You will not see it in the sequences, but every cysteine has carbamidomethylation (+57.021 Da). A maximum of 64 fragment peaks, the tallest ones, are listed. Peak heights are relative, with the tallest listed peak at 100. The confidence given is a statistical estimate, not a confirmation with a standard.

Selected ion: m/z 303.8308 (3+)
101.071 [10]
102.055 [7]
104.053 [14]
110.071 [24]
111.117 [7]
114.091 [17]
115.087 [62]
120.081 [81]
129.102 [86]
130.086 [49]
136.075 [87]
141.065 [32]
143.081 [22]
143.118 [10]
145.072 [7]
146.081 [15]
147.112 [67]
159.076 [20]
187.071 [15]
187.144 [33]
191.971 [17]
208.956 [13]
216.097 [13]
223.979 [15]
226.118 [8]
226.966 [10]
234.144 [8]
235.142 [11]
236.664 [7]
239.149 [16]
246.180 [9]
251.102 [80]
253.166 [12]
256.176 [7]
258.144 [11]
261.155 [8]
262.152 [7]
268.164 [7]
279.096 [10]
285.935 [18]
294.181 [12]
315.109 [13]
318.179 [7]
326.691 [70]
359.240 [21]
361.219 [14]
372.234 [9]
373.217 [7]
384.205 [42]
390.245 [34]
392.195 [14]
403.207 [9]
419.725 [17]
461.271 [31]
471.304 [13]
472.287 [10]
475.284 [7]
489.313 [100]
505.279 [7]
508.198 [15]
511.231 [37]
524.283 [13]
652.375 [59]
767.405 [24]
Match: AADYVRSK
Probability correct: 99%
Chemical formula: C39H64N12O13 | Share of listed intensity explained: 59% | From protein: Mitochondrial pyruvate carrier 1 (MPC1, Q9Y5U8) | Species: Homo sapiens | Precursor neutral mass: 908.471 Da
Peak annotations: 489.313 [y4], 136.075 [imm(Y)], 129.102 [y1-H2O], 251.102 [int(DY-CO)], 326.691 [y5^2], 147.112 [y1], 115.087 [a2], 652.375 [y5], 130.086 [y1-NH3], 384.205 [y6^2], 390.245 [y3], 767.405 [y6], 143.081 [b2], 159.076 [int(AD-CO)], 419.725 [y7^2], 187.071 [int(AD)], 471.304 [y4-H2O], 279.096 [int(DY)], 472.287 [y4-NH3], 372.234 [y3-H2O], 234.144 [y2], 318.179 [y5-NH3^2], 373.217 [y3-NH3], 256.176 [int(VR)]

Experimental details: Organism(s): Homo sapiens. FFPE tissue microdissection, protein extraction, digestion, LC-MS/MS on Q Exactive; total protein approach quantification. Digestion protease: trypsin. Precursor fragmentation: HCD.